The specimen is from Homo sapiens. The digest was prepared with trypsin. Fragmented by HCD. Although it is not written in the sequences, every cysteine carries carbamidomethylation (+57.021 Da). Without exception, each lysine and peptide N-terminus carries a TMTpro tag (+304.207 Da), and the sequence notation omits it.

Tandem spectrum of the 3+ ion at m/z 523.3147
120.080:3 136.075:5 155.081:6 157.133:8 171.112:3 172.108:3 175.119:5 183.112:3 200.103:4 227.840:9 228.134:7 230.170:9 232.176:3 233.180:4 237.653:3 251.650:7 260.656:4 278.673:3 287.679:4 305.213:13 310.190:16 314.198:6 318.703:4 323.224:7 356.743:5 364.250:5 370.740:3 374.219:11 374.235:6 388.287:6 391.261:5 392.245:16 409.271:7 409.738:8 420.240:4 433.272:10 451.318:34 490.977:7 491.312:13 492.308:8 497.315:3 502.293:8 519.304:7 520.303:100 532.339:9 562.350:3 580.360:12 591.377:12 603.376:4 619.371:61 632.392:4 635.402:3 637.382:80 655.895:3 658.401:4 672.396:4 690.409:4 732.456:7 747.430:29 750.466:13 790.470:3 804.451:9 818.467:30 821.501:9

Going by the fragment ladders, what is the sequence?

Neutral precursor mass: 1566.922 Da, from m/z 523.3147 at charge 3+.

y ions, from the C-terminus, starting at water plus a proton (19.018):
y1 451.318: +432.300 = K(+304.21)
y2 580.360: +129.042 = E
y3 637.382: +57.022 = G
y4 750.466: +113.084 = L/I
y5 821.501: +71.035 = A
From the end of the y ladder to the whole peptide (MH+): 746.43 = a gap of unknown composition

Series: b; read from: N-terminus; start: a proton (1.007):
b1 392.245: +391.238 = S with the terminal +304.21
b2 520.303: +128.058 = Q
b3 619.371: +99.068 = V
b4 747.430: +128.059 = Q
b5 818.467: +71.037 = A

The peptide matched here is SQVQAIGEK; its mass is calculated as 1566.923 Da. Note that the steps do not separate L from I.

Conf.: 99%
Annotated peaks:
internal IG	171.112
internal QA-CO	172.108
internal QA	200.103
internal QV	228.134
cleaved tag	305.213
y3-H2O 2+	310.190
a1	364.250
b1	392.245
y1	451.318
a2	492.308
b2-H2O	502.293
b2	520.303
y2-H2O	562.350
y2	580.360
a3	591.377
b3	619.371
y3	637.382
y4-H2O	732.456
b4	747.430
y4	750.466
a5	790.470
b5	818.467
y5	821.501